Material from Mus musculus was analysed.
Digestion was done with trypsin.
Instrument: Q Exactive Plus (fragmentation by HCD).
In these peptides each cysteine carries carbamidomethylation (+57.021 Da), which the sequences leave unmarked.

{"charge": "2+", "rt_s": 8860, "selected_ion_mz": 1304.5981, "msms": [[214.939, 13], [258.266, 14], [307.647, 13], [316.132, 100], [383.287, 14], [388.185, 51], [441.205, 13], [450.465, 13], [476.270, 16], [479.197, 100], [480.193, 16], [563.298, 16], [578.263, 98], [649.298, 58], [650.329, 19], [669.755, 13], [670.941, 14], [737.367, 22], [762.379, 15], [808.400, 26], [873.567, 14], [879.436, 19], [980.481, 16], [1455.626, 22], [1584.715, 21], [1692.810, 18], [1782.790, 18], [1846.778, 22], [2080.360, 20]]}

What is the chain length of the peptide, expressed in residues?
It has 23 residues.

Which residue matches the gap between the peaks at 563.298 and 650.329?
Here the gap is 87.031, a match for serine (S) with its residue mass of 87.032.

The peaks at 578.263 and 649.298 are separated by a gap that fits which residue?
The residue mass of alanine (A) is 71.037, which matches the gap of 71.035.

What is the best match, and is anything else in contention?
[Acetyl]-LCYVALDFEQEM[Oxidation]ATAASSSSLEK, 0.90

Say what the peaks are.
476.270: y4
563.298: y5
650.329: y6
737.367: y7
808.400: y8
879.436: y9
980.481: y10
1584.715: y15
1846.778: y17
316.132: b2
479.197: b3
578.263: b4
649.298: b5
762.379: b6
1782.790: b15-H2O

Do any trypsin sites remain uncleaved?
No, none.

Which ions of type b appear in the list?
b2, b3, b4, b5 and b6.

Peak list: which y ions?
y4, y5, y6, y7, y8, y9, y10, y15 and y17.